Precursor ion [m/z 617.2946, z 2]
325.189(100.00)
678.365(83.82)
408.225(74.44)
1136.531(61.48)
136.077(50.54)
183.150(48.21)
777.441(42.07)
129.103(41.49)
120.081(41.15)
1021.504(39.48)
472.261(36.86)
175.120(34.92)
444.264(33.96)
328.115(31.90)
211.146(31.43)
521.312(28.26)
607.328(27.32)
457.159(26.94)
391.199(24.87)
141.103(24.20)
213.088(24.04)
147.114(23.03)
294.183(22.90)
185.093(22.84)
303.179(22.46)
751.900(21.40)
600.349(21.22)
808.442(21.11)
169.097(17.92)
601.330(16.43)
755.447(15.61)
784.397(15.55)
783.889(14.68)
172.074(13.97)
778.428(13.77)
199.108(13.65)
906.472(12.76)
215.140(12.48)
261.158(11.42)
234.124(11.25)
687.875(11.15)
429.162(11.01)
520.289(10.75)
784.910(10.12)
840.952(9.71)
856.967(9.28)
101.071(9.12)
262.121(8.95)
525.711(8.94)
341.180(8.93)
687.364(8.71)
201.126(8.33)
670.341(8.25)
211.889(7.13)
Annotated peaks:
y1	175.120
a2	185.093
b2	213.088
b3	328.115
a4	429.162
b4	457.159
y4	520.289
y5	607.328
y6	678.365
y7	777.441
y8	906.472
y9	1021.504
y10	1136.531
Rank 1: PDDEVASMLTR
Assignment confidence: high, 99%
Modifications: none | Monoisotopic mass: 1232.5707 Da | Precursor error: +3.2 ppm | Matched intensity: 32% | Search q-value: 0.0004 | Taxon: Saccharomyces cerevisiae | Measured neutral mass: 1232.575 Da | Specificity: one end was not made by the enzyme | Residues whose order the peaks leave open: M8-T10

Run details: The biological source of the sample is Saccharomyces cerevisiae. Sample conditions: material: mitochondria; genotype: fmp40 deletion; method: Orbitrap Exploris 480, DDA positive mode. Proteolytic enzyme: trypsin. Fragmentation | HCD.